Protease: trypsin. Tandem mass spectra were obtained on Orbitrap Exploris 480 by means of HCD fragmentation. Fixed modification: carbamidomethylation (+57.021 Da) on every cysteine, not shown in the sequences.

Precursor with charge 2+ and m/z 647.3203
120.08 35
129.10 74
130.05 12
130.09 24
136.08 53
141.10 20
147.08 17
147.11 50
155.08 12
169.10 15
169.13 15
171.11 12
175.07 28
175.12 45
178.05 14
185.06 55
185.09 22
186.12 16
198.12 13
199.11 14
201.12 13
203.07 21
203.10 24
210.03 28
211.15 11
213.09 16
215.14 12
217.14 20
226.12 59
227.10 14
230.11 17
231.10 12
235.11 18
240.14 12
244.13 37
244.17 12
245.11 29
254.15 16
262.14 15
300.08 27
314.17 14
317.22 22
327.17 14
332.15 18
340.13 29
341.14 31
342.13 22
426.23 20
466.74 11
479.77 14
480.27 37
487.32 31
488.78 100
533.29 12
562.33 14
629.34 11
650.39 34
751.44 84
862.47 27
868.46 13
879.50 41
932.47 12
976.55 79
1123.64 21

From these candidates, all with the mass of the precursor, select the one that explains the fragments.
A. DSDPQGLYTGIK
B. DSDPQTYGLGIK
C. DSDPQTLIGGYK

B, that is, DSDPQTYGLGIK.

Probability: 99%
Peak assignments: 129.10 = y1-H2O+ | 130.09 = y1-NH3+ | 136.08 = imm. Y | 147.11 = y1+ | 171.11 = int GL | 175.07 = a2+ | 185.06 = b2-H2O+ | 185.09 = int DP-CO | 198.12 = int PQ-CO | 203.07 = b2+ | 213.09 = int DP | 226.12 = int PQ | 230.11 = int QT | 300.08 = b3-H2O+ | 317.22 = y3+ | 327.17 = int PQT | 479.77 = y9-H2O++ | 480.27 = y9-NH3++ | 487.32 = y5+ | 488.78 = y9++ | 650.39 = y6+ | 751.44 = y7+ | 862.47 = y8-NH3+ | 879.50 = y8+ | 976.55 = y9+